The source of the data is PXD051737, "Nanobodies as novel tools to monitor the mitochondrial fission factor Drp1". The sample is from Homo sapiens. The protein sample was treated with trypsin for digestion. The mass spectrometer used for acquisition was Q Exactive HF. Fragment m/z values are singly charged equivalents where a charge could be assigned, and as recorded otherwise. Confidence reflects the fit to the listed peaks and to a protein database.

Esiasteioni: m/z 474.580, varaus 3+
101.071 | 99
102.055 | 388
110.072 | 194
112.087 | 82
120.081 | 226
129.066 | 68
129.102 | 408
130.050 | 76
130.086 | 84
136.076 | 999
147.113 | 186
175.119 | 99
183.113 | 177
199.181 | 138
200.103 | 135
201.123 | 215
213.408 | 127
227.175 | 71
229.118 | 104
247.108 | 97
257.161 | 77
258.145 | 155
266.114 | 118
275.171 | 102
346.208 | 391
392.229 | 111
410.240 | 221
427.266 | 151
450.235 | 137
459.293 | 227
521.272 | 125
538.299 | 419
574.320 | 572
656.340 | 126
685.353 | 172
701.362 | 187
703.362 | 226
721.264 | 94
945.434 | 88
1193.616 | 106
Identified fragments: 136.076 [immonium Y] | 574.320 [y5] | 538.299 [b5-H2O] | 129.102 [y1-H2O] | 346.208 [y3] | 102.055 [a1] | 459.293 [y4] | 703.362 [y6] | 410.240 [b4-H2O] | 201.123 [a2] | 701.362 [b6-H2O] | 147.113 [y1] | 685.353 [y6-H2O] | 258.145 [y2-NH3] | 427.266 [int. VKAQ] | 200.103 [int. AQ] | 1193.616 [y10] | 229.118 [b2] | 275.171 [y2] | 101.071 [immonium Q] | 945.434 [b8-H2O] | 130.086 [y1-NH3] | 257.161 [y2-H2O]
Peptide matches:
1) EVKAQYEDIAQK 0.99
Elemental formula: C62H100N16O22
Cleavages seen: 7 of 11
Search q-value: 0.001
Precursor neutral mass: 1420.718 Da
Order not fixed by the main ion series: E1-V2, K3-Y6